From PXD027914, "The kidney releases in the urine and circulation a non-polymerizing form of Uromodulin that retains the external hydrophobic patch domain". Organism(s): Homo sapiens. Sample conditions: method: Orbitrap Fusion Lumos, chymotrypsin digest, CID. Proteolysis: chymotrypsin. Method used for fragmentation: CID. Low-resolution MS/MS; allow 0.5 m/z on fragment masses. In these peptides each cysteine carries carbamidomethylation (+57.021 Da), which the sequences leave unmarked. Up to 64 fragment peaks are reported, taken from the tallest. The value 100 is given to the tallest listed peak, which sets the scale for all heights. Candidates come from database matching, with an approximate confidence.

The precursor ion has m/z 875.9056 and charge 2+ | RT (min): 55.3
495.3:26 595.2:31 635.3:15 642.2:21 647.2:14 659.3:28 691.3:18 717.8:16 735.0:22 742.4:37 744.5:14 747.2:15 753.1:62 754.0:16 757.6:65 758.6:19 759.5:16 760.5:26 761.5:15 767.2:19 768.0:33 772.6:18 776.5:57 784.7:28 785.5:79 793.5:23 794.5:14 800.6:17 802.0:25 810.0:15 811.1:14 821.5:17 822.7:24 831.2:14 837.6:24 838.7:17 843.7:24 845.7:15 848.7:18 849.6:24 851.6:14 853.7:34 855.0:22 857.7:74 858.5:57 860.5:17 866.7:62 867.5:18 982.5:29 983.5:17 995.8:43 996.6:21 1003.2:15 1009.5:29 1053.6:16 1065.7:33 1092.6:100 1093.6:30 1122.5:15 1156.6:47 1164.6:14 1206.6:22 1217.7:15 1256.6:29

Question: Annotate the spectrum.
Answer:
y5: 595.2
y6 +F: 742.4
y9 +PPR: 1092.6
y10 +N: 1206.6
y13 2+ +VND: 768.0
b6: 659.3
b9 +PPR: 1009.5
b10 +F: 1156.6
b14 2+: 785.5
b6-NH3: 642.2
p-H2O 2+: 866.7
y9 M+1: 1093.6

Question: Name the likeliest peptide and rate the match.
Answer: TDVNDNPPRFPQSTY
Match probability: 0.99
Other candidates: n/a

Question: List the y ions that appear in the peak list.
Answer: y5, y6, y9, y10 and y13.

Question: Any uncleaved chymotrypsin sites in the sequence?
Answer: Count: 0.

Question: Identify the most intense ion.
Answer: The identity of the m/z 1092.6 peak is y9: the last 9 residues (PPRFPQSTY), charge 1+.